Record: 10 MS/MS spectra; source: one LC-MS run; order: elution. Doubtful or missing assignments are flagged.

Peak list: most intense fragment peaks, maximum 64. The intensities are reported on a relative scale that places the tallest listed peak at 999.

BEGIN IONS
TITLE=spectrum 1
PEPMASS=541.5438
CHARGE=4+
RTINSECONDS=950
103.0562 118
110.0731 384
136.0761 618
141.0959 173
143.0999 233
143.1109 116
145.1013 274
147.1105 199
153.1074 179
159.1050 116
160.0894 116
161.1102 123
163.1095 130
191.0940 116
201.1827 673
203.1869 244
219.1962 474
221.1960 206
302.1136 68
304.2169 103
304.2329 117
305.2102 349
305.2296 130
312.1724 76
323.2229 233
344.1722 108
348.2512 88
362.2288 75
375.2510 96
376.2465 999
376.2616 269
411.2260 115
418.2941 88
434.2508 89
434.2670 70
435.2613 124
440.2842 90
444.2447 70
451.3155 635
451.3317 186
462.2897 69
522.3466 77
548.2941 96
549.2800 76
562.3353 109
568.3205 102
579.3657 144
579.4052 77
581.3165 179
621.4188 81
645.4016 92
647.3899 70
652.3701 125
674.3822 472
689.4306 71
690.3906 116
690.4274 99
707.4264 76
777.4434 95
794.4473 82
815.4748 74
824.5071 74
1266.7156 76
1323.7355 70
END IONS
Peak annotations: 136.0761: imm(Y), 305.2102: whole tag, 348.2512: a1, 376.2465: b1, 451.3155: y1, 562.3353: y2-NH3, 579.3657: y2, 674.3822: b4, 690.3906: y3-NH3, 707.4264: y3, 777.4434: y4-NH3, 794.4473: y4
Putative peptide: [iTRAQ8plex]-APSNFGGSAYLSQQK[iTRAQ8plex]
Probability: 80%
Could also be: another sequence or form (confidence 20%)
Observed mass: 2162.146 Da

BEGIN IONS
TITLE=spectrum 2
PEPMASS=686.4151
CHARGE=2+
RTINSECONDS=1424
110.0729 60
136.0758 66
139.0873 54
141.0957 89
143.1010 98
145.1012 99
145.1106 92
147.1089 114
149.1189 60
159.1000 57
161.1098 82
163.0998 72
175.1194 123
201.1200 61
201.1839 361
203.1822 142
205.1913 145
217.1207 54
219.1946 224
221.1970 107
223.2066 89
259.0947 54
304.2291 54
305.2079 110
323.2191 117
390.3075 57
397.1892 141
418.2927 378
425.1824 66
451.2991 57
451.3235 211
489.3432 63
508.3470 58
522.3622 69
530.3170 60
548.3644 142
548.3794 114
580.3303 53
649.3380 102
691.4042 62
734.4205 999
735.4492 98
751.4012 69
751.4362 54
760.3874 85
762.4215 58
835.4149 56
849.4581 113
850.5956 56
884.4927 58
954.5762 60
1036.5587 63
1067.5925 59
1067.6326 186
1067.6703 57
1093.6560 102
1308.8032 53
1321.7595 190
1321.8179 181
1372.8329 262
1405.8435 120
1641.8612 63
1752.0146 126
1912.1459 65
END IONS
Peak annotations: 390.3075: a1, 451.3235: y1, 489.3432: b2, 508.3470: y2, 751.4362: b4, 954.5762: y6
Putative peptide: [iTRAQ8plex]-LAFDLGK[iTRAQ8plex]
Probability: 85%
Could also be: another sequence or form (confidence 15%)
Mods: an iTRAQ 8-plex tag on the N-terminus and an iTRAQ 8-plex tag on K7 | Calculated mass: 1370.8383 Da | Explained intensity: 7% | Observed mass: 1370.816 Da | Order taken from the database: F3-D4

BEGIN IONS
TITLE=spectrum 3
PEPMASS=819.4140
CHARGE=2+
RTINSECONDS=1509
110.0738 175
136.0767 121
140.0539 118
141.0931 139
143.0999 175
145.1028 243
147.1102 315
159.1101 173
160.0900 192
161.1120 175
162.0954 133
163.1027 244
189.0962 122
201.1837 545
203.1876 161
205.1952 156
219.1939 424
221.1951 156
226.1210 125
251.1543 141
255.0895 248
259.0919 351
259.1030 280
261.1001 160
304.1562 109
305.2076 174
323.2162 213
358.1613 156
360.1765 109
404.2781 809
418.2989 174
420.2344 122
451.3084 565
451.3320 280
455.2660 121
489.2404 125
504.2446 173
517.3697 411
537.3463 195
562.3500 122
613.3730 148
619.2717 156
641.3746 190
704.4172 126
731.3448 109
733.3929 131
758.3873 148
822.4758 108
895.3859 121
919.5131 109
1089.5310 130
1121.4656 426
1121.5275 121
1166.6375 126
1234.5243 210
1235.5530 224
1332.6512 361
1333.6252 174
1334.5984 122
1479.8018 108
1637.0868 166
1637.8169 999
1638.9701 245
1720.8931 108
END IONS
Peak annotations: 304.1562: y2, 404.2781: b1, 504.2446: y4, 517.3697: b2, 619.2717: y5, 895.3859: y7, 1121.4656: y9
Putative peptide: [iTRAQ8plex]-VLPEFEDAEER
Probability: 70%
Could also be: another sequence or form (confidence 30%)
Observed mass: 1636.813 Da

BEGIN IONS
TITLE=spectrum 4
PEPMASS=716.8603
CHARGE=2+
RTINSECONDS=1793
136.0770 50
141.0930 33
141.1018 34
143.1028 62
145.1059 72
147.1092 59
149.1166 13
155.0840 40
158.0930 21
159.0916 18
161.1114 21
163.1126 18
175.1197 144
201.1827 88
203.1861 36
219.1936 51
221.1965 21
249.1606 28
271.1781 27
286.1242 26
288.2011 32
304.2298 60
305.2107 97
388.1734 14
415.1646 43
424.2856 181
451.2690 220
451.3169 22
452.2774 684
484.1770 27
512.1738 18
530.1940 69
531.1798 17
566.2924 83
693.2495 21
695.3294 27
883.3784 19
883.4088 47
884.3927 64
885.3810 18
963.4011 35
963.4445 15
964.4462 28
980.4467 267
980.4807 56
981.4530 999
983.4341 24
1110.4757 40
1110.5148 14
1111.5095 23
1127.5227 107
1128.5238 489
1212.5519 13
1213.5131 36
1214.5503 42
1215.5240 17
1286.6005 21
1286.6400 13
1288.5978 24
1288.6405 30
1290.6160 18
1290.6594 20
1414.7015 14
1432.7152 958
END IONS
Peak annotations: none
Putative peptide: no peptide assigned
Observed mass: 1431.706 Da

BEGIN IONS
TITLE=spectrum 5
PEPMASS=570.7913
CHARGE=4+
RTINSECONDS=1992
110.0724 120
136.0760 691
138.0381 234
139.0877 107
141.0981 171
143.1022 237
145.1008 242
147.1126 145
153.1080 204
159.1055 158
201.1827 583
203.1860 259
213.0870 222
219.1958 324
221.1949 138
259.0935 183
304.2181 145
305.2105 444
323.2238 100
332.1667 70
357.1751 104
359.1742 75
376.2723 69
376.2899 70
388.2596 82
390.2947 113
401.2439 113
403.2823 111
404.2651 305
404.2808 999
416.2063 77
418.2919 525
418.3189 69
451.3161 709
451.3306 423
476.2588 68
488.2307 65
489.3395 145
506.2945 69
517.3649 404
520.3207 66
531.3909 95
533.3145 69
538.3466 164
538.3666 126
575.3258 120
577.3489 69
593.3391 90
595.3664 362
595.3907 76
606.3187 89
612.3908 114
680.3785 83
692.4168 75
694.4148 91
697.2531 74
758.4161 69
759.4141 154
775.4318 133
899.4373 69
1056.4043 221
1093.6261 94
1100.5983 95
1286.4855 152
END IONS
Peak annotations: none
Putative peptide: no confident match
Observed mass: 2279.136 Da

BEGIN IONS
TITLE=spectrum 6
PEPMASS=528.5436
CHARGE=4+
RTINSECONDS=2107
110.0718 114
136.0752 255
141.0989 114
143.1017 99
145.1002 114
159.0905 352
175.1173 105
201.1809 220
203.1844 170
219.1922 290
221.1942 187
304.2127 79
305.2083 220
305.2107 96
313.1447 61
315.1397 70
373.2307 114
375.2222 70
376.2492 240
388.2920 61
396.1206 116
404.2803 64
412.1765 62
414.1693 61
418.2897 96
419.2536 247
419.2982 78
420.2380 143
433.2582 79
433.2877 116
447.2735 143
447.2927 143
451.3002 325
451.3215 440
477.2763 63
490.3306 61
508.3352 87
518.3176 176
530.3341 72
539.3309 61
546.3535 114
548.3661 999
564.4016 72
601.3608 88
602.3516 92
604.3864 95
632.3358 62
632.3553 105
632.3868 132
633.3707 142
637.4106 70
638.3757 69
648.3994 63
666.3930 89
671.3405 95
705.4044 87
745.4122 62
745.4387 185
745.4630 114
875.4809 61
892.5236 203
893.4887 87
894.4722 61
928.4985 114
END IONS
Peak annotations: 159.0905: imm(W), 305.2107: whole tag, 419.2536: b1, 451.3215: y1, 490.3306: a2, 518.3176: b2, 548.3661: y2, 632.3553: b3, 745.4630: b4, 875.4809: b5-NH3, 892.5236: b5
Putative peptide: [iTRAQ8plex]-NVNLFWQDEIPK[iTRAQ8plex]
Probability: 90%
Could also be: none in contention
Mods: an iTRAQ 8-plex tag on the N-terminus and an iTRAQ 8-plex tag on K12 | Calculated mass: 2110.1672 Da | Explained intensity: 32% | Observed mass: 2110.145 Da | Order taken from the database: W6-I10

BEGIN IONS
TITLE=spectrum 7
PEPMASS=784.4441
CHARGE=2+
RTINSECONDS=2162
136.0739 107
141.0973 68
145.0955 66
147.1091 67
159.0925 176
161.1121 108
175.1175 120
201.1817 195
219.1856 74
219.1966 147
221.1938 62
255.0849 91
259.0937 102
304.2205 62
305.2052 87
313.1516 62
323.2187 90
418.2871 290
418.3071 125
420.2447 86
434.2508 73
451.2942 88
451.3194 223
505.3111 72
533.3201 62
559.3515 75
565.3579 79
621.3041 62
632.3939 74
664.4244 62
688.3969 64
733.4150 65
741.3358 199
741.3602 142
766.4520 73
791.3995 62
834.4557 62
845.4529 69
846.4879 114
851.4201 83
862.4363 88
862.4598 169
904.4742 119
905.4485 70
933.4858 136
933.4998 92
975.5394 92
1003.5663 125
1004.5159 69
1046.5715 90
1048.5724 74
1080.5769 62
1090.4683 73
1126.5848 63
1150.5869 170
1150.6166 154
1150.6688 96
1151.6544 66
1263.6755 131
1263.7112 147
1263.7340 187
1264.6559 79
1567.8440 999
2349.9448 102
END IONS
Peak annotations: 175.1175: y1, 418.2871: b1, 559.3515: y5, 565.3579: b2, 664.4244: b3, 688.3969: y6, 904.4742: y8, 1080.5769: b7, 1150.6166: y10
Putative peptide: [iTRAQ8plex]-LFVSEEALISR
Probability: 90%
Could also be: none in contention
Mods: an iTRAQ 8-plex tag on the N-terminus | Calculated mass: 1566.8924 Da | Explained intensity: 14% | Observed mass: 1566.874 Da | Order taken from the database: S4-E5, L8-S10

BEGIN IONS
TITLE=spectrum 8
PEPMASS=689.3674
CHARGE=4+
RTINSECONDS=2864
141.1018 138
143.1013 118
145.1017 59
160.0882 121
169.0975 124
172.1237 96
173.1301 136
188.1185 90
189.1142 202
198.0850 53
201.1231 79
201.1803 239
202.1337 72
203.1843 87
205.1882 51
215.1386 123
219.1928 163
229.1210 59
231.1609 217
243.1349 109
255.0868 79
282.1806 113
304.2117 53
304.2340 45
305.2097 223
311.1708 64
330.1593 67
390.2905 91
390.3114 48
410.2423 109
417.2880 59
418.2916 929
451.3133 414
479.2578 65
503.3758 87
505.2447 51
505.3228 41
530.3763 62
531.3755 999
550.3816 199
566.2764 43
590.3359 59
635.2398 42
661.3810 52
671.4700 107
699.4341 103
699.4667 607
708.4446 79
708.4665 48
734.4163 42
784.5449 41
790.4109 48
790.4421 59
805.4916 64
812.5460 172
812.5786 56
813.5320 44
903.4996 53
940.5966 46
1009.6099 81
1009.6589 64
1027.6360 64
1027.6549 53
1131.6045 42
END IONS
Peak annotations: none
Putative peptide: no confident match
Observed mass: 2753.440 Da

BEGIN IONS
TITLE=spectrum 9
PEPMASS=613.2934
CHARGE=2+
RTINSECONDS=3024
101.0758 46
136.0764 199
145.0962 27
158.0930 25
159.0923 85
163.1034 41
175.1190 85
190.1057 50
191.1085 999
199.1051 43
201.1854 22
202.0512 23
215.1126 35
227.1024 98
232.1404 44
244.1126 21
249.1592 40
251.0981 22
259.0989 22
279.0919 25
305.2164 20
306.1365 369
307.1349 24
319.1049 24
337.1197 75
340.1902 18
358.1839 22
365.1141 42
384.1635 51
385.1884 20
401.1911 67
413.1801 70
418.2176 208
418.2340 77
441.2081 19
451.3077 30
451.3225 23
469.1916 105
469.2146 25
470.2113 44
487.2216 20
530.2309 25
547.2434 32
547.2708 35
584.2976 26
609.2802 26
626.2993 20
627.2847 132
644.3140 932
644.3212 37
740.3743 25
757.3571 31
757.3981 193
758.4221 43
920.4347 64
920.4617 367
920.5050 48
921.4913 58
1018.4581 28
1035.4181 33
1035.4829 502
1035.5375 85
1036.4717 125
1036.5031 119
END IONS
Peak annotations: none
Putative peptide: no reliable match
Observed mass: 1224.572 Da

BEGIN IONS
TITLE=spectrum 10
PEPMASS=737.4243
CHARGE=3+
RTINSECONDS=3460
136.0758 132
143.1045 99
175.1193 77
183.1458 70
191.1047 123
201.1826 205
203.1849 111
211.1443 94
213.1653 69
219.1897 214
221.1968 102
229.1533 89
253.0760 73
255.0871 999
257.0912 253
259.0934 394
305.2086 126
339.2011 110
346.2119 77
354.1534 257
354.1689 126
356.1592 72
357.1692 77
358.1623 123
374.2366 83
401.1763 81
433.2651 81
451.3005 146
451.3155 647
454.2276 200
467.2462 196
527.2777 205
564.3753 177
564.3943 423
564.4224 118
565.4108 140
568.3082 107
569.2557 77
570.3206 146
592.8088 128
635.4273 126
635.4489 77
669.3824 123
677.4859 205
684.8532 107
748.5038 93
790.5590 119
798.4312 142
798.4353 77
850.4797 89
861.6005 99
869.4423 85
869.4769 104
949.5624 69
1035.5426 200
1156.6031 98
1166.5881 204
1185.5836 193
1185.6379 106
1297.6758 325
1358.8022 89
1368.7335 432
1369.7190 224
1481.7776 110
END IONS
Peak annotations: 451.3155: y1, 564.3943: y2, 677.4859: y3, 790.5590: y4, 1185.6379: b9-NH3
Putative peptide: [iTRAQ8plex]-VIGGTINENGC[Carbamidomethyl]LLIK[iTRAQ8plex] via the M+1 peak
Probability: 25%
Could also be: [iTRAQ8plex]-AGYLSTIESIVHALK[iTRAQ8plex] (confidence 15%); another sequence or form (confidence 60%)
More than one peptide fits the precursor and some of the fragments.
Observed mass: 2209.251 Da (M+1 peak)

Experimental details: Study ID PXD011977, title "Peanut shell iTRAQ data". Sample: Arachis hypogaea. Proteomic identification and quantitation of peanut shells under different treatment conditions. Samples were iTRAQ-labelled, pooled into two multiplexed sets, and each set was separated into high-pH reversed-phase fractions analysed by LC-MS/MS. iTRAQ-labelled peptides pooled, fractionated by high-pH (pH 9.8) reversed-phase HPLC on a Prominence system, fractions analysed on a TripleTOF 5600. Sample details: run type: fraction series; material: shell; extract: high-pH reversed-phase peptide fraction; itraq channels: mixed treatment conditions. The proteins had been digested by trypsin. Instrument for these spectra: TripleTOF 5600.